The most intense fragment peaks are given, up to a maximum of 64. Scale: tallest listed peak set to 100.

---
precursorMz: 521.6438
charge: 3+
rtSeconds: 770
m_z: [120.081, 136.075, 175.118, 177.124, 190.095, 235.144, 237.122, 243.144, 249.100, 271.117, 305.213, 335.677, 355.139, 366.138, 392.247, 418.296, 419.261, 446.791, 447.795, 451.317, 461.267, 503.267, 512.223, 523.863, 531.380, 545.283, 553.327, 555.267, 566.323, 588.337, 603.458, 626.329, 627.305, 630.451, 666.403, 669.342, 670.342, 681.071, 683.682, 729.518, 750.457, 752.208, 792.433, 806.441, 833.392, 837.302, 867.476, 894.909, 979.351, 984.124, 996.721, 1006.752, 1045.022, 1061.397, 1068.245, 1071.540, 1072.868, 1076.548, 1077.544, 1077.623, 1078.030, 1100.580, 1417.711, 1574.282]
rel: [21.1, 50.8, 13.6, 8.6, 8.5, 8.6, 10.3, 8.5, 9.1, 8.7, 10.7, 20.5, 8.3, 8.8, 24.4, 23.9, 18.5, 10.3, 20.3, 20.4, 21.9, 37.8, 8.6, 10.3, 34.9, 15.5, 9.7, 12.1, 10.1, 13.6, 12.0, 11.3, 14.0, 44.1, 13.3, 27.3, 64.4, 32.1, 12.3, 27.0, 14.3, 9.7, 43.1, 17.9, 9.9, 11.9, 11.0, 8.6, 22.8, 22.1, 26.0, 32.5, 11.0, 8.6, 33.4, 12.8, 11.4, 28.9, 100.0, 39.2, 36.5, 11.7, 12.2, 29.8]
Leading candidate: (tmtpro)-NFLAFIQHLR - high, 90%
Mods: a TMTpro tag on the N-terminus | Chemical formula: C68[13C]7H116N18[15N]2O16 | Monoisotopic mass: 1561.9054 Da | Precursor error: +2.7 ppm | Explained intensity: 9% | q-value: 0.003 | Protein: Microsomal triglyceride transfer protein large subunit (MTTP, P55157) | Location: 328-337 | Organism: Homo sapiens | Measured neutral mass: 1561.910 Da | Residues whose order the peaks leave open: L3-A4, Q7-L9
Annotation: y1 +R at 175.12 | y4 +QHL at 553.33 | y5 +I at 666.40 | b1 +(tmtpro)-N at 419.26 | b2 +F at 566.32 | b4 +LA at 750.46 | y7-NH3 at 867.48 | F immonium at 120.08 | tag ion at 305.21

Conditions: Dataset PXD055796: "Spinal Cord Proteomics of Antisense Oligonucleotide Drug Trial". Organism: Homo sapiens. Sample details: run type: fraction series; material: spinal cord tissue; extract: high-pH reversed-phase peptide fraction; fraction: 54. enzyme=trypsin. Mass spectrometer Orbitrap Astral, fragmentation HCD.